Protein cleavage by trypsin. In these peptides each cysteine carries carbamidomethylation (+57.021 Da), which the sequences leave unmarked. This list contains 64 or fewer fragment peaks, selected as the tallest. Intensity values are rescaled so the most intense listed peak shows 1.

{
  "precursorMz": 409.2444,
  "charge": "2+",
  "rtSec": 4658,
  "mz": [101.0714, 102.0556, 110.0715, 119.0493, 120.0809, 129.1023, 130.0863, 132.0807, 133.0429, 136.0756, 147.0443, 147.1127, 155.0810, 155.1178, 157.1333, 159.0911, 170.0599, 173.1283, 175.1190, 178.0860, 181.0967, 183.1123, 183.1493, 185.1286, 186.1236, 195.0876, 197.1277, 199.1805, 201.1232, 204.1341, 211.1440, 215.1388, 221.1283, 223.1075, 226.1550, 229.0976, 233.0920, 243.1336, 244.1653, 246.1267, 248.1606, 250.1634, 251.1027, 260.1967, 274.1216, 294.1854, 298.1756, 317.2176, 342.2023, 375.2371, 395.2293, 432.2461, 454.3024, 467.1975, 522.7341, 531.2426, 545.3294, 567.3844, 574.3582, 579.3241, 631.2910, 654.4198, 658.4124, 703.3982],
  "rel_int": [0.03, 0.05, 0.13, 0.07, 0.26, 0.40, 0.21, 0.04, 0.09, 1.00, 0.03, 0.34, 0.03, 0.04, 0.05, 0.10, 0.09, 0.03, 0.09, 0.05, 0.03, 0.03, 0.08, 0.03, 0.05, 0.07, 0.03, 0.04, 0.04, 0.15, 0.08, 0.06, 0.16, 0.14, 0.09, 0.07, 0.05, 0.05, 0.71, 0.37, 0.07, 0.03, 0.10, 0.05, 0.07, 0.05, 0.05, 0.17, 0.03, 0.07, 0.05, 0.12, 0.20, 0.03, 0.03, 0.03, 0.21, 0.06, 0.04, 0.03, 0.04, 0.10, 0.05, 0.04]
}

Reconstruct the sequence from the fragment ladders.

Given a precursor m/z of 409.2444 and a charge of 2+, the neutral mass equals 816.474 Da.

y fragments, read from the C-terminus, starting with one water and one proton (19.018):
y1 147.1127: +128.0949 = K
y2 244.1653: +97.0526 = P
y4 454.3024: +210.1371 = possibly L/I + P
y5 567.3844: +113.0820 = L/I
y6 654.4198: +87.0354 = S
What remains between the final y ion and the whole peptide (MH+)? 163.06 = Y

So far the sequence reads YSL[210.1371 Da]PK, with masses in place of the unread parts. Leu and Ile weigh the same, so both are written L.

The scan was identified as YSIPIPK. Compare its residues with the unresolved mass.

210.1371 Da is PI, whose residues add up to 210.137.
Calculated mass 816.475 Da; observed 816.474 Da.

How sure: 98%
Interpreted peaks: 129.1023 = y1-18, 130.0863 = y1-17, 136.0756 = imm Y, 147.1127 = y1, 173.1283 = int(SI-28), 183.1123 = int(SI-18), 183.1493 = int(IP-28), 201.1232 = int(SI), 211.1440 = int(IP), 223.1075 = a2, 226.1550 = y2-18, 233.0920 = b2-18, 244.1653 = y2, 251.1027 = b2, 298.1756 = int(SIP), 454.3024 = y4, 567.3844 = y5, 654.4198 = y6